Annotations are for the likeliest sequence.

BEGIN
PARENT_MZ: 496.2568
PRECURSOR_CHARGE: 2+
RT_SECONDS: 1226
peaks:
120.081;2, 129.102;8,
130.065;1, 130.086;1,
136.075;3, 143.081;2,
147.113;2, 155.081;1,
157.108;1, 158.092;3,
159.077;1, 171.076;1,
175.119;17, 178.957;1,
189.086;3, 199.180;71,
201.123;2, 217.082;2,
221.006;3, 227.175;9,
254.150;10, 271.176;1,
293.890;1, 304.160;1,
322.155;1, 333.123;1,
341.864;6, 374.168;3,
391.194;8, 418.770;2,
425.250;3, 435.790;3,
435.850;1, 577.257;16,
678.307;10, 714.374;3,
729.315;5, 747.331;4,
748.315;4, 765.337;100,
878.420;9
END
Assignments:
| m/z | ion |
|---|---|
| 175.12 | y1 |
| 304.16 | y2 |
| 391.19 | y3 |
| 577.26 | y5 |
| 678.31 | y6 |
| 765.34 | y7 |
| 878.42 | y8 |
| 227.18 | b2 |
| 157.11 | y1-18 |
| 158.09 | y1-17 |
| 374.17 | y3-17 |
| 747.33 | y7-18 |
| 748.32 | y7-17 |
| 199.18 | a2 |
| 159.08 | internal-TG |
| 171.08 | internal-ST-18 |
| 189.09 | internal-ST |
| 201.12 | internal-IS |
| 217.08 | internal-ES |
Rank 1: LISTGESER 99%
Mods: none
Chemical formula: C40H70N12O17
Precursor mass error: +0.9 ppm
Intensity explained: 81%
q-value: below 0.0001
Source protein: Syntaxin-121 (SYP121, Q9ZSD4)
Taxon: Arabidopsis thaliana
Precursor neutral mass: 990.499 Da
Order taken from the database: G5-E6

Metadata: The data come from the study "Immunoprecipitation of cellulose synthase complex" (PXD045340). Taxon: Arabidopsis thaliana. Recorded for this sample: material: seedlings; genotype: expressing LTi6b-GFP; treatment: control bait LTi6b-GFP; time: 10 days old; extract: GFP-Trap immunoprecipitation, on-bead trypsin digest. Protease for the digest: trypsin. Instrument used: Q Exactive. Fragmentation used: HCD.